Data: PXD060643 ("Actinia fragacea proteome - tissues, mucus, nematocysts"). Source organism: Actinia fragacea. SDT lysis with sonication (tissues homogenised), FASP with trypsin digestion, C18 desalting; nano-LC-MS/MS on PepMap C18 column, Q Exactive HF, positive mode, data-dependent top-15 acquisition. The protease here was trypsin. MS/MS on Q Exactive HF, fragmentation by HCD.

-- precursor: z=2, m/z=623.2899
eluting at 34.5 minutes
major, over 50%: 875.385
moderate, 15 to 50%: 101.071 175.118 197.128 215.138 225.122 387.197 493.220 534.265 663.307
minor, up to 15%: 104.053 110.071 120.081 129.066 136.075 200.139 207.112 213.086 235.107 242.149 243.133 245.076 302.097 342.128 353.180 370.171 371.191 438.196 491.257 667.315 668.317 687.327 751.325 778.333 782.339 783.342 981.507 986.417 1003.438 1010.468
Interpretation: ELQPDEFPDR (prob. 99%)
PTMs: none | Elemental formula: C54H80N14O20 | Monoisotopic mass: 1244.5673 Da | Mass error: -1.7 ppm | Share of listed intensity explained: 73% | Bonds covered: 7 of 9 | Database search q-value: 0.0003 | Residues the ladder does not order: E1-L2, P8-D9
Peak assignments: 101.071 Imm-Q | 120.081 Imm-F | 175.118 y1 | 213.086 internal PD | 215.138 a2 | 225.122 b2-H2O | 242.149 internal LQ | 243.133 b2 | 245.076 internal DE | 342.128 internal PDE | 353.180 b3-H2O | 370.171 y3-NH3 | 371.191 b3 | 387.197 y3 | 438.196 y7 2+ | 493.220 y8-H2O 2+ | 534.265 y4 | 663.307 y5 | 778.333 y6 | 875.385 y7 | 986.417 y8-NH3 | 1003.438 y8